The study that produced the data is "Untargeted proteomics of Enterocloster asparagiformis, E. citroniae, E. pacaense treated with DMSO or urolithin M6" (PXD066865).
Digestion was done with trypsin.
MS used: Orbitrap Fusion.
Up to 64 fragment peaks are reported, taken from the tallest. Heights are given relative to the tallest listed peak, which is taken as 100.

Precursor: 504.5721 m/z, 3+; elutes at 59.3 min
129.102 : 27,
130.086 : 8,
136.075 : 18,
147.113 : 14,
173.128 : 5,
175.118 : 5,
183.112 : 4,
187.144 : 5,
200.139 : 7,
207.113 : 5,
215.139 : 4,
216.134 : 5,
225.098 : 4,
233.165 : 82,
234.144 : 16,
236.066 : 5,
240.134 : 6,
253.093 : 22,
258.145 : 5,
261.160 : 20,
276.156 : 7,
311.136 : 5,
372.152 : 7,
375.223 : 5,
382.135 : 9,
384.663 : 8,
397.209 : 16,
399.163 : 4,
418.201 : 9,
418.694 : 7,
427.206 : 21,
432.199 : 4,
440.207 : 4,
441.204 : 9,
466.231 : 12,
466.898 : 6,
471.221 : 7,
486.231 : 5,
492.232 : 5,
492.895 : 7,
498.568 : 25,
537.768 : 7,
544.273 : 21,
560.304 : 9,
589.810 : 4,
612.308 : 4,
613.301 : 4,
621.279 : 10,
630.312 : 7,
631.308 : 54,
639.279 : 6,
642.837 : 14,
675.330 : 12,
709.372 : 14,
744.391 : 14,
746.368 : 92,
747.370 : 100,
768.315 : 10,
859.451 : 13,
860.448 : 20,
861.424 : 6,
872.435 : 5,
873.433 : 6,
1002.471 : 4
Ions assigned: 147.113 y1 +K, 234.144 y2 +S, 397.209 y3 +Y, 544.273 y4 +F, 631.308 y5 +S, 744.391 y6 +L, 873.433 y7 +E, 1002.471 y8 +E, 630.312 y10++ +EK, 466.231 y11+++ +H, 253.093 b2 +DH, 382.135 b3 +E, 639.279 b5 +KE, 768.315 b6 +E, 384.663 b6++, 441.204 b7++ +L, 129.102 y1-H2O, 130.086 y1-NH3, 216.134 y2-H2O, 613.301 y5-H2O, 311.136 b5-H2O++, 432.199 b7-H2O++, 225.098 a2, 498.568 p-H2O+++, 136.075 immonium Y
Plausible peptides:
1. DHEKEELSFYSK	99%
Mods: none
Molecular formula: C67H98N16O24
Calculated monoisotopic mass: 1510.6940 Da
Precursor mass error: +0.3 ppm
Bond coverage: 11 of 11
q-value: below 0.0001
Source protein: Glycine--tRNA ligase (glyQS, A0A3E2VQ31)
Position in protein: 264-275
Taxon: Enterocloster citroniae
Measured neutral mass: 1510.694 Da
Likely also present: FLADNAVEK [z=2] - 261.160 b2, 276.156 y2, 375.223 y3, 560.304 y5, 675.330 y6, 746.368 y7, 859.451 y8